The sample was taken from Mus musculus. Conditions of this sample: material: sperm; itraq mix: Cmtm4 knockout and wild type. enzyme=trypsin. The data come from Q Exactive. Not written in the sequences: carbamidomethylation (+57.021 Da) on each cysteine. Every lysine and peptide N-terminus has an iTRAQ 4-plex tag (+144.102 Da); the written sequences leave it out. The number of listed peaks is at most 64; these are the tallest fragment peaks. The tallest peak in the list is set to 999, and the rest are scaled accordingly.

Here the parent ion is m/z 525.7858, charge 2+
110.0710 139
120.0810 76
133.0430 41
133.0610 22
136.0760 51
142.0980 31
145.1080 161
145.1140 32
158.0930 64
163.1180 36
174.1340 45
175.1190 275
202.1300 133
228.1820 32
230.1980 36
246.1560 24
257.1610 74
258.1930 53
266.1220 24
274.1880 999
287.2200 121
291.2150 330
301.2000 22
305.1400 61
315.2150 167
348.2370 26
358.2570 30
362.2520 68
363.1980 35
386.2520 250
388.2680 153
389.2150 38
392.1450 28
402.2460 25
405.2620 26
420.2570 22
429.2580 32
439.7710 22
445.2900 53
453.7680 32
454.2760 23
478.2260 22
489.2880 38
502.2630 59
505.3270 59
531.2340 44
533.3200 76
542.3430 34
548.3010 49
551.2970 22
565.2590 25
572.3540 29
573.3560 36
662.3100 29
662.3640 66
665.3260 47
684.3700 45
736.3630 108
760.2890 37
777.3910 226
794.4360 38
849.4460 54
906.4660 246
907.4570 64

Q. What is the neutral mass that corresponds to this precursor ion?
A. By the relation M = (m/z − 1.00728) × 2, M is 1049.557 Da.

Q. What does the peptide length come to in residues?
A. 8 amino acid residues.

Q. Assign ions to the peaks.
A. 274.19 y2, 175.12 y1, 386.25 b3, 777.39 b6, 315.22 b2, 145.11 whole tag, 202.13 b1, 287.22 a2, 736.36 y6, 120.08 F immonium, 533.32 b4, 257.16 y2-NH3, 662.36 b5, 158.09 y1-NH3, 505.33 a4, 849.45 y7, 665.33 y5, 174.13 a1, 389.22 y3, 358.26 a3, 392.15 internal FED

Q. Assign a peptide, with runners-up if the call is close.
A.
* GIAFEDVR (99%)

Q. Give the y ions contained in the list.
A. y1, y2, y3, y5, y6 and y7.

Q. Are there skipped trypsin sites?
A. None present.

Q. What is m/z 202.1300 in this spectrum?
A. Ion: b1. m/z: 202.1300. Corresponds to the first residue (G), charge 1+.

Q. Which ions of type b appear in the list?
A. b1, b2, b3, b4, b5 and b6.